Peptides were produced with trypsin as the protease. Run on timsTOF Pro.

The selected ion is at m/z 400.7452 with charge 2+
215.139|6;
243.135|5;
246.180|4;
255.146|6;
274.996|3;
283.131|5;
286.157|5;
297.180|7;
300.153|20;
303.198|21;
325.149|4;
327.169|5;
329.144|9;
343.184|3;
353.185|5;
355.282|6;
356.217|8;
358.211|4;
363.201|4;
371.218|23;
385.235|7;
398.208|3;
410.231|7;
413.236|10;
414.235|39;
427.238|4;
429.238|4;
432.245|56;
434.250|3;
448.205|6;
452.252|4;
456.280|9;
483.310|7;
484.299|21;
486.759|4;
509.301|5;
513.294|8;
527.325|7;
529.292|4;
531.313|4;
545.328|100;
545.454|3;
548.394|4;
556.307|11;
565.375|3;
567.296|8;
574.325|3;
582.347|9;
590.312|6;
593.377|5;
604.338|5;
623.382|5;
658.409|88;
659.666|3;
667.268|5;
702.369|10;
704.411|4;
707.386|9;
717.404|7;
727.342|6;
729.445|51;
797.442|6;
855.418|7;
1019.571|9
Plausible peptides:
1) AAIIEGVK | 99%
Molecular formula: C36H65N9O11
Mass error: -5.6 ppm
Explained intensity: 55%
Bonds covered: 6 of 7
Order not fixed by the main ion series: V7-K8
Fragment annotation: 246.18 [y_2]; 300.15 [int(IEG)]; 303.20 [y_3]; 356.22 [y_7-H2O++]; 413.24 [int(IIEG)]; 414.24 [y_4-H2O]; 432.25 [y_4]; 527.33 [y_5-H2O]; 545.33 [y_5]; 658.41 [y_6]; 729.45 [y_7]